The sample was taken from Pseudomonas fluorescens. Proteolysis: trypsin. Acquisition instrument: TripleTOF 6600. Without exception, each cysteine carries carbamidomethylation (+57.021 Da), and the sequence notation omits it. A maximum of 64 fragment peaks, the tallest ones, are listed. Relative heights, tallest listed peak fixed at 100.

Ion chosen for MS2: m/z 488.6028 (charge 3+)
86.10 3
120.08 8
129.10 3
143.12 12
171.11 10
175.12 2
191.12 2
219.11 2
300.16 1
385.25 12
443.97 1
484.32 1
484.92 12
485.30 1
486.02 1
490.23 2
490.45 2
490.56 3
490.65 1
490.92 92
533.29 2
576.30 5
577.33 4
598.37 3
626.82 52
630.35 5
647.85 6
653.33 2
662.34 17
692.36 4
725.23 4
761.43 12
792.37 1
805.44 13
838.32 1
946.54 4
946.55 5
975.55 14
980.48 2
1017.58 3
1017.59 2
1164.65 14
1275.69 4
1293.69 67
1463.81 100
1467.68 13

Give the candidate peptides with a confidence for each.
AVEFAGKYNVPLR, 0.99

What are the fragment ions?
86.10 is Imm-L/I | 120.08 is Imm-F | 143.12 is a_2 | 171.11 is b_2 | 175.12 is y_1 | 300.16 is b_3 | 385.25 is y_3 | 484.32 is y_4 | 598.37 is y_5 | 761.43 is y_6 | 946.55 is y_8 | 980.48 is b_9 | 1017.58 is y_9 | 1164.65 is y_10 | 1275.69 is y_11-H2O | 1293.69 is y_11 | 1463.81 is prec

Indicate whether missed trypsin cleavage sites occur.
1, namely after K7.